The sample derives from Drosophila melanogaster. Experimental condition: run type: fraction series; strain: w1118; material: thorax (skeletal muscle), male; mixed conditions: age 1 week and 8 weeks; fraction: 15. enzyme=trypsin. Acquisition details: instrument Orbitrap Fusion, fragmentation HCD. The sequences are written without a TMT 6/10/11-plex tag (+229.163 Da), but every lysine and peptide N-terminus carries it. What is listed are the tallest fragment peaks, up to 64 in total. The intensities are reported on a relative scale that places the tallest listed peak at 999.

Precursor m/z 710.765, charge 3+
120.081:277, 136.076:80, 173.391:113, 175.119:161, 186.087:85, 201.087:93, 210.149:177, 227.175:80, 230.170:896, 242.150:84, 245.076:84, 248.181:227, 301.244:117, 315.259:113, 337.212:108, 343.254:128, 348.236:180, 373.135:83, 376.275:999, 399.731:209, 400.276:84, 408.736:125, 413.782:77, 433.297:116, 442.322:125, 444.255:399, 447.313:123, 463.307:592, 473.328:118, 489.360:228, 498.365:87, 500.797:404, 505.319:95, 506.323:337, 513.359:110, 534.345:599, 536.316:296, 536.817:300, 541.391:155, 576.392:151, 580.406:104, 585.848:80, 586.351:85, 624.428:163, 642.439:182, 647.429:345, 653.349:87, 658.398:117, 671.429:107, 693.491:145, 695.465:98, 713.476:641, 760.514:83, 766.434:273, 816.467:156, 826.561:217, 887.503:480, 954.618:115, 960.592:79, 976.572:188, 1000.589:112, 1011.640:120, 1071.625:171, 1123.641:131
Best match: DSLLTGALAVAELIASK
Confidence: firm, 99%
Molecular formula: C90[13C]8H170N20[15N]2O29
Share of listed intensity explained: 36%
Bonds covered: 11 of 16
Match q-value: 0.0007
Protein's organism: Drosophila melanogaster
Precursor neutral mass: 2129.273 Da
Ion assignments: whole tag at 230.170, int. GAL at 242.150, y1 at 376.275, y2 at 463.307, y3 at 534.345, y4 at 647.429, b4 at 658.398, y5 at 760.514, b6 at 816.467, b7 at 887.503, y7 at 960.592, b8 at 1000.589, b9 at 1071.625